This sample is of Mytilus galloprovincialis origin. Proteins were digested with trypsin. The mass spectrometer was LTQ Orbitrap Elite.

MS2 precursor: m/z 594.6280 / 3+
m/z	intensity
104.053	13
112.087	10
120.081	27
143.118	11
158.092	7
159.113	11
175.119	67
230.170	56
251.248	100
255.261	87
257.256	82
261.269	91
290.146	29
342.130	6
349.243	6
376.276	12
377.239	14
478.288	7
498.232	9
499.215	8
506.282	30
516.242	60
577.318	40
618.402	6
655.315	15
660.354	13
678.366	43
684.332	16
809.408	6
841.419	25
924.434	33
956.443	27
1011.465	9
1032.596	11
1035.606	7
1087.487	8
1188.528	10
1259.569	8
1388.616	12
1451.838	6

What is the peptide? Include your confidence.
(tmt)-FEATMDSVRPEDR (very high)

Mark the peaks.
ion	m/z
immonium M	104.053
immonium R-NH3	112.087
immonium F	120.081
y_1-NH3	158.092
y_1	175.119
cleaved tag	230.170
y_2	290.146
int. PED	342.130
a_1	349.243
b_1	377.239
a_2	478.288
y_4-H2O	498.232
y_4-NH3	499.215
b_2	506.282
y_4	516.242
b_3	577.318
y_5-NH3	655.315
b_4-H2O	660.354
b_4	678.366
b_5	809.408
y_7-NH3	841.419
b_6	924.434
y_8-NH3	956.443
b_7	1011.465
y_9-NH3	1087.487
y_10-NH3	1188.528
y_11-NH3	1259.569
y_12-NH3	1388.616

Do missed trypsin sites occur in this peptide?
Count: 0.

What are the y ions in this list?
y1, y2 and y4.

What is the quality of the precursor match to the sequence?
The theoretical value, m/z 594.6278, yields a relative error of +0.3 ppm.

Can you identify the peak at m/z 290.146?
m/z 290.146 represents y_2, namely the last 2 residues (DR), charge 1+.